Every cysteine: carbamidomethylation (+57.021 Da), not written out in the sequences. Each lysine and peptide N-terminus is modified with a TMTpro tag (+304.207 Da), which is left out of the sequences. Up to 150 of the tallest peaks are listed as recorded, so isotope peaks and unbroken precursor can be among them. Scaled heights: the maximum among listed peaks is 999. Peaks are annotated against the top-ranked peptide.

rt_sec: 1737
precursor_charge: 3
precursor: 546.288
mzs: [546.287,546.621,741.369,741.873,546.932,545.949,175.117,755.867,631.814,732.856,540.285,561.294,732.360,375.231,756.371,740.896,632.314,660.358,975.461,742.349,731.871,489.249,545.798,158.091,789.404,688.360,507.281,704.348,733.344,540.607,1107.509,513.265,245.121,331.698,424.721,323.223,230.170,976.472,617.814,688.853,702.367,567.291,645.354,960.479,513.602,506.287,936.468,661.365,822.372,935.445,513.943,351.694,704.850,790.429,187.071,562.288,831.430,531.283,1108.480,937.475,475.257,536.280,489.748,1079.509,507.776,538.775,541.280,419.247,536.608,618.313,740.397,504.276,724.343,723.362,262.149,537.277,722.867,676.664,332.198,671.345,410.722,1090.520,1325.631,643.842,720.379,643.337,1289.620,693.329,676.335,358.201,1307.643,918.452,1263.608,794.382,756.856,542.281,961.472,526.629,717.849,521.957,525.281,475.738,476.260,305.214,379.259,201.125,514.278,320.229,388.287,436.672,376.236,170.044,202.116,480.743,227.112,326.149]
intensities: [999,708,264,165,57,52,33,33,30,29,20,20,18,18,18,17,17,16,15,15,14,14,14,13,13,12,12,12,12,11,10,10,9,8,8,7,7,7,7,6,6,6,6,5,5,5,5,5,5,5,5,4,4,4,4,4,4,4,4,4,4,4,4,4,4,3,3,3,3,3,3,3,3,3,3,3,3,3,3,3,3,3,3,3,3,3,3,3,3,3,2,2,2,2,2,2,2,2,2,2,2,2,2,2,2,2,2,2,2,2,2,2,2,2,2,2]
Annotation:
158.091: y1-NH3
175.117: y1
245.121: y2-NH3
262.149: y2
305.214: intact tag
331.698: b4²⁺
332.198: b4²⁺+i
351.694: b5-NH3²⁺
358.201: y3-NH3
375.231: y3
376.236: y3+i
419.247: b2
424.721: b6²⁺
480.743: b7-NH3²⁺
489.249: b7²⁺
489.748: b7²⁺+i
504.276: y4
506.287: b3
538.775: b8²⁺
540.285: p-H2O³⁺
540.607: p-NH3³⁺
546.287: p³⁺
546.621: p³⁺+i
561.294: y5
567.291: b9²⁺
631.814: b10²⁺
632.314: b10²⁺+i
643.337: y6-NH3
645.354: b4-NH3
660.358: y6
661.365: y6+i
688.360: b11²⁺
722.867: b12-H2O²⁺
723.362: b12-NH3²⁺
731.871: b12²⁺
789.404: y7
831.430: b6-NH3
918.452: y8
960.479: b7-NH3
975.461: y9
976.472: y9+i
Peptide call: GGSRGEEVGELSR [high, 99%]
Modifications: only the fixed ones; Chemical formula: C60[13C]7H114N20[15N]2O25; Theoretical neutral mass: 1635.8501 Da; Explained intensity: 69%; Order not fixed by the main ion series: G1-G2

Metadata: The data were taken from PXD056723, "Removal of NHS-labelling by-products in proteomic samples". Species in the dataset: Homo sapiens and Bos taurus. Recorded for this sample: strain: Expi293; material: cell line tryptic peptides; treatment: Tris quench. The proteins underwent trypsin digestion. Mass spectrometer Orbitrap Ascend, fragmentation HCD.